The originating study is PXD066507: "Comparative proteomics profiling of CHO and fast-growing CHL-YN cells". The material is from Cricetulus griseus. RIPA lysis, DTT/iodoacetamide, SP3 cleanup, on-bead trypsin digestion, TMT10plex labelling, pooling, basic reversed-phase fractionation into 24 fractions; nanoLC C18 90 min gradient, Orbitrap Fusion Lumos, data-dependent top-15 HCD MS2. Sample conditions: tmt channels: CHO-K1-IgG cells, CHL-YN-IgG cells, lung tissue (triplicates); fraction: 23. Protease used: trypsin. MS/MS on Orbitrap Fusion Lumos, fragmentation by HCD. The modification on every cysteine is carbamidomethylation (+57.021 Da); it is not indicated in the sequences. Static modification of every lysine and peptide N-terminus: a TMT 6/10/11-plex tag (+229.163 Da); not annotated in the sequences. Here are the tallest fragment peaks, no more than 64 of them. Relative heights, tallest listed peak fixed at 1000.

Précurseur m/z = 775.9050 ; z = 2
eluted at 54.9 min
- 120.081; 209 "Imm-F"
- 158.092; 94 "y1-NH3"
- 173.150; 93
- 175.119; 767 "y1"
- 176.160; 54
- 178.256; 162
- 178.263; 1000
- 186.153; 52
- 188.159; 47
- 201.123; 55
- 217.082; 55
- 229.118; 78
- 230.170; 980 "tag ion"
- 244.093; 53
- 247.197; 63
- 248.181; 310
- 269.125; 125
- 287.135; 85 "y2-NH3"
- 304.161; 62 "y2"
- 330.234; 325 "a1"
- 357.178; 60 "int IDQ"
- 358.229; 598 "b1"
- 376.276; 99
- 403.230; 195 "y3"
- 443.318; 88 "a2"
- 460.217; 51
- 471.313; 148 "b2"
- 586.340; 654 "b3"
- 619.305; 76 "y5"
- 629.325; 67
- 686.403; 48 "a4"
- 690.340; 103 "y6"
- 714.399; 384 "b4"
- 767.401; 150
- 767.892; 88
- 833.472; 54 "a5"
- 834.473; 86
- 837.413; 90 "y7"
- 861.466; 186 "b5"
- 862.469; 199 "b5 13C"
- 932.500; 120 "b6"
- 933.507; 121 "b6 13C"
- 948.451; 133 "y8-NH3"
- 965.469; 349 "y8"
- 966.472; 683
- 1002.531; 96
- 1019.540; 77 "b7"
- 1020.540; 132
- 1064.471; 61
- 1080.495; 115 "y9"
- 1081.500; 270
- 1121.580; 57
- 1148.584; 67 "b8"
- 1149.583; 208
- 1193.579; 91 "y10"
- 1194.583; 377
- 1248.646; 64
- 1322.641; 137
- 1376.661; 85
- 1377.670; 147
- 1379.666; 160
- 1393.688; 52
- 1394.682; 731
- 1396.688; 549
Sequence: QIDQFASEVER (firm)
PTMs: only the fixed ones; Formula: C64[13C]4H108N17[15N]O23; Calculated mass: 1549.7939 Da; Precursor mass error: +1.0 ppm; Matched intensity: 50%; Bonds covered: 10 of 10; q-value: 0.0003; Precursor neutral mass: 1549.795 Da; Residues whose order the peaks leave open: none